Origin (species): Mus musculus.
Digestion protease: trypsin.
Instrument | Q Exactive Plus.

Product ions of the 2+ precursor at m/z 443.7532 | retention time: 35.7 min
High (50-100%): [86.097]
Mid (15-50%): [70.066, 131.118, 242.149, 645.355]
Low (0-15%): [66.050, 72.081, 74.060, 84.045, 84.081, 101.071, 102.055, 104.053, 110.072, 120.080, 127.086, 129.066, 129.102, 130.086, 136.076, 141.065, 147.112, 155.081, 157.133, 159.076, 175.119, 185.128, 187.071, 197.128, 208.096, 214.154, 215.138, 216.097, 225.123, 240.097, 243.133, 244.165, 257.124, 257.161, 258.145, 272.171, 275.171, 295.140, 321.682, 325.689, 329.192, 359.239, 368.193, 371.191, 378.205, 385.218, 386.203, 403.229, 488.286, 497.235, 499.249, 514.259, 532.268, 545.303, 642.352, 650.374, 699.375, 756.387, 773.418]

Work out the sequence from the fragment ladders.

The neutral mass calculated from the precursor m/z 443.7532 and charge 2+ is 885.492 Da.

y-ion ladder, read starting at the C-terminus, from H2O plus a proton (19.018):
y1 147.112: +128.094 = K
y2 275.171: +128.059 = Q
y3 403.229: +128.058 = Q
y4 532.268: +129.039 = E
y5 645.355: +113.087 = L/I
y6 773.418: +128.063 = Q
MH+ minus the last y ion: 113.08 = L/I

The match is LQLEQQK (calculated mass 885.492 Da). The masses do not tell L from I, so that choice is not read from the ladders.

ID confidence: secure, 99%
Assignments:
m/z 84.045: Imm-E-H2O
m/z 84.081: Imm-K-NH3
m/z 86.097: Imm-L/I
m/z 101.071: Imm-Q
m/z 102.055: Imm-E
m/z 129.102: y1-H2O
m/z 130.086: y1-NH3
m/z 147.112: y1
m/z 214.154: a2
m/z 215.138: internal-LE-CO
m/z 225.123: b2-NH3
m/z 242.149: b2
m/z 243.133: internal-LE
m/z 257.124: internal-QQ
m/z 257.161: y2-H2O
m/z 258.145: y2-NH3
m/z 275.171: y2
m/z 371.191: internal-QLE
m/z 378.205: y6-H2O^2
m/z 385.218: y3-H2O
m/z 386.203: y3-NH3
m/z 403.229: y3
m/z 499.249: internal-QLEQ
m/z 514.259: y4-H2O
m/z 532.268: y4
m/z 645.355: y5
m/z 756.387: y6-NH3
m/z 773.418: y6